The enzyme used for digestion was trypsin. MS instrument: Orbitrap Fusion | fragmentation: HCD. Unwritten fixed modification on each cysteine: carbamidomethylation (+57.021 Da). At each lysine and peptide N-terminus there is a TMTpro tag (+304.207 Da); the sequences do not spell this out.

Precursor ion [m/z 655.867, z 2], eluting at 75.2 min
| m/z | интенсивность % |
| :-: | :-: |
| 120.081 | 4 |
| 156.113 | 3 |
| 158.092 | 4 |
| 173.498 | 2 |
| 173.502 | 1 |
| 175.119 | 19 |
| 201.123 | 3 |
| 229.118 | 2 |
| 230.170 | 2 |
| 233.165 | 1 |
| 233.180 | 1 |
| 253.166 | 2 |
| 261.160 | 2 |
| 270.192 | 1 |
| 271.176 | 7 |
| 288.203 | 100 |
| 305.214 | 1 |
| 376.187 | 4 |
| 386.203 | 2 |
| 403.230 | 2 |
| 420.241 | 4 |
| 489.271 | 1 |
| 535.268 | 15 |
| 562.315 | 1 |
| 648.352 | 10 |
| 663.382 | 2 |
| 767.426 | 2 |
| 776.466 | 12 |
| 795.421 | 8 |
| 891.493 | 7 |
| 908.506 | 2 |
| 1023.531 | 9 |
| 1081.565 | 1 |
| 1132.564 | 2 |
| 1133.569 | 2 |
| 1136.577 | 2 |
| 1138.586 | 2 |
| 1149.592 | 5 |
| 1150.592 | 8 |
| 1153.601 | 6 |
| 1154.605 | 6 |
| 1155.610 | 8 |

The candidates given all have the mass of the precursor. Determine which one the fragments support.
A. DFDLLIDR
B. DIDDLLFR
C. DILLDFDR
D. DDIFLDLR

D, which is DDIFLDLR. Series b and y, matched ions: 6 for A, 5 for B, 3 for C and 12 for D.

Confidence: secure
Peak labels:
175.119	y1
288.203	y2
403.230	y3
663.382	y5
776.466	y6
891.493	y7
420.241	b1
535.268	b2
648.352	b3
795.421	b4
908.506	b5
1023.531	b6
158.092	y1-NH3
270.192	y2-H2O
271.176	y2-NH3
386.203	y3-NH3
767.426	a4
201.123	int DI-CO
229.118	int DI
233.165	int IF-CO
261.160	int IF
376.187	int DIF
489.271	int DIFL
120.081	imm F
305.214	intact tag